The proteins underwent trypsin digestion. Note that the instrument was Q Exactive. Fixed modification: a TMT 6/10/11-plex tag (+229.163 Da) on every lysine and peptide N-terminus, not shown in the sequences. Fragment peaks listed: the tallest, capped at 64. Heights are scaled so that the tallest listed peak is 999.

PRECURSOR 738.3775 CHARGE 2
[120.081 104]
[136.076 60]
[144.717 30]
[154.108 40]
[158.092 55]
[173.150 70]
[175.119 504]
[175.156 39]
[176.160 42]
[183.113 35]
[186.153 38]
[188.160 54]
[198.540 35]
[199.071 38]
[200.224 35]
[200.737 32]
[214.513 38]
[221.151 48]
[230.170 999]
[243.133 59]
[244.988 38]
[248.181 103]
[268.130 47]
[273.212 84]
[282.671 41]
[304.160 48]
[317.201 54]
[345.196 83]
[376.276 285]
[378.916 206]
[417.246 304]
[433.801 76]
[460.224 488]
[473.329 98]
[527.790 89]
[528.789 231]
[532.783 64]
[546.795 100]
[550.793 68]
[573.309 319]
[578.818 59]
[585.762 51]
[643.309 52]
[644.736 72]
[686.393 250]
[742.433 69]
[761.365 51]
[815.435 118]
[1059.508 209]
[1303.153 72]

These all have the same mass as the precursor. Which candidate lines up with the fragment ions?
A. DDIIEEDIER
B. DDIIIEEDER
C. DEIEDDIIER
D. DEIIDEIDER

The answer is DDIIEEDIER, option A.

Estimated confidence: 99%
Assignments:
230.170 → whole tag
175.119 → y1+
460.224 → b2+
573.309 → b3+
417.246 → y3+
686.393 → b4+
1059.508 → b7+
815.435 → b5+
345.196 → b1+
243.133 → internal IE
158.092 → y1-NH3+
317.201 → a1+
643.309 → y5-H2O+
304.160 → y2+